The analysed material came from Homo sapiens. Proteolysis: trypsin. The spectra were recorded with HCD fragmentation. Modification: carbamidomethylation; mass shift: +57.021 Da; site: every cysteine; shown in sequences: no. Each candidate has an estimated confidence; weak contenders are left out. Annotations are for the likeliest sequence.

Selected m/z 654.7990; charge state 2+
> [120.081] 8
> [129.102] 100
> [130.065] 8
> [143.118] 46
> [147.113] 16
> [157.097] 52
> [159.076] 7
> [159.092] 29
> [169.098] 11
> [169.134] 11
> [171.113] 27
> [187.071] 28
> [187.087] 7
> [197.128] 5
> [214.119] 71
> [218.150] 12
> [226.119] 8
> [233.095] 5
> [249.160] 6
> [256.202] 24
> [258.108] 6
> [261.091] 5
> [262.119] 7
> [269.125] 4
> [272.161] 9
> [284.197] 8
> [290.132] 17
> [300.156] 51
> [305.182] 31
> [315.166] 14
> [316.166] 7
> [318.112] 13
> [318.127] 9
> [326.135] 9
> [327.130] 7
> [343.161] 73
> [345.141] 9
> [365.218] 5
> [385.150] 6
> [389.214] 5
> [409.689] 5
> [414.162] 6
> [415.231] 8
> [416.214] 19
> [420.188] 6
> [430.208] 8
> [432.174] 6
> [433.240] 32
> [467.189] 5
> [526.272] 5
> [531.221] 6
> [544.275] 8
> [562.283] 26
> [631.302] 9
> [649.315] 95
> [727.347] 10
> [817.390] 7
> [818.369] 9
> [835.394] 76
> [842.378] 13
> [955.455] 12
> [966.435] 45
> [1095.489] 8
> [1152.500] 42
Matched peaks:
- y1+, 147.113
- y2+, 218.150
- y3+, 305.182
- y4+, 433.240
- y5+, 562.283
- y6+, 649.315
- y7+, 835.394
- y8+, 966.435
- y10+, 1152.500
- b1+, 157.097
- b2+, 214.119
- b3+, 343.161
- y4-H2O+, 415.231
- y4-NH3+, 416.214
- y5-H2O+, 544.275
- y6-H2O+, 631.302
- y7-H2O+, 817.390
- y7-NH3+, 818.369
- y7-NH3++, 409.689
- a1+, 129.102
- a3+, 315.166
- internal-SA, 159.076
- internal-GE, 187.071
- internal-EM-CO, 233.095
- internal-EQ, 258.108
- internal-EM, 261.091
- internal-MW-CO, 290.132
- internal-GEM, 318.112
- internal-MW, 318.127
- internal-SEQ-H2O, 327.130
- internal-SEQ, 345.141
- internal-SEQS, 432.174
- internal-WSEQ, 531.221
- immonium W, 159.092
Best match: (carb)-LGEMWSEQSAK
Posterior probability: 99%
Modified residues: carbamylation on the N-terminus
Elemental formula: C55H85N15O20S
Theoretical neutral mass: 1307.5816 Da
Error: +1.4 ppm
From protein: High mobility group protein B2 (HMGB2, P26583)
Measured neutral mass: 1307.583 Da
Order not shown by the fragments: none